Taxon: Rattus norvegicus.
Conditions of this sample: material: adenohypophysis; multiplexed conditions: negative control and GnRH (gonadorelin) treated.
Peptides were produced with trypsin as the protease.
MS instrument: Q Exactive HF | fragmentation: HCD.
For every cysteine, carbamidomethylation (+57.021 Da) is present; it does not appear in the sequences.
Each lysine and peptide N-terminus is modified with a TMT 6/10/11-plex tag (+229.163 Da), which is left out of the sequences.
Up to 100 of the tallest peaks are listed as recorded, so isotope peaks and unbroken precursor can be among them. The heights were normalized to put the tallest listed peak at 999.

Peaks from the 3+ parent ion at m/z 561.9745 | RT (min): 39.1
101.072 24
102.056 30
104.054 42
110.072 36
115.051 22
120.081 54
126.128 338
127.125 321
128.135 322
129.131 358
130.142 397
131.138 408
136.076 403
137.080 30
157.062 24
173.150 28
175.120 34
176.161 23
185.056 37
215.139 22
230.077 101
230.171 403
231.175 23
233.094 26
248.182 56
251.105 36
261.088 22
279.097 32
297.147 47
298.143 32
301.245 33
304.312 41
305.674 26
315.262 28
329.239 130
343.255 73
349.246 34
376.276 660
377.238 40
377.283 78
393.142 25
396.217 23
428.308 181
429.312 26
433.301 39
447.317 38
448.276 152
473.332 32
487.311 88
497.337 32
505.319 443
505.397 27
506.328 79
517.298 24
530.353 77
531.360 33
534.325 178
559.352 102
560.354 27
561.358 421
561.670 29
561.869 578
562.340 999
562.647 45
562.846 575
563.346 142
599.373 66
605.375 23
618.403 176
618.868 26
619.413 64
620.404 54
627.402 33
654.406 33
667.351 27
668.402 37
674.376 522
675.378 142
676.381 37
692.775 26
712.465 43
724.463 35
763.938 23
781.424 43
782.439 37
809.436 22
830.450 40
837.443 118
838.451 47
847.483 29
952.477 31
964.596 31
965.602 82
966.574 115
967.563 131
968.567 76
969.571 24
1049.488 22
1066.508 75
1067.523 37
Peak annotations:
376.276,y1 +K
505.319,y2 +E
618.403,y3 +L
847.483,y5 +N(+0.98)N
329.239,b1 +V
428.308,b2 +V
559.352,b3 +M
674.376,b4 +D
837.443,b5 +Y
952.477,b6 +N(+0.98)
1066.508,b7 +N
487.311,y2-H2O
830.450,y5-NH3
1049.488,b7-NH3
301.245,a1
230.077,internal-N(+0.98)N
251.105,internal-DY-CO
279.097,internal-DY
393.142,internal-YN(+0.98)N
102.056,E immonium
104.054,M immonium
136.076,Y immonium
230.171,cleaved tag
126.128,tag reporter
127.125,tag reporter
128.135,tag reporter
129.131,tag reporter
130.142,tag reporter
131.138,tag reporter
137.080,Y immonium 13C
231.175,cleaved tag 13C
377.283,y1 13C
429.312,b2 13C
560.354,b3 13C
675.378,b4 13C
676.381,b4 13C2
838.451,b5 13C
Candidates, best first: {"VVMDYN(+0.98)NLEK": "90%", "VVMDYNN(+0.98)LEK": "5%"}
These differ only in where the modification sits.
PTMs: deamidation on N6 | Explained intensity: 54% | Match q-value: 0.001 | Source protein: Purine nucleoside phosphorylase (Pnp, P85973) | Protein positions: 245-254 | Species: Rattus norvegicus | Order taken from the database: none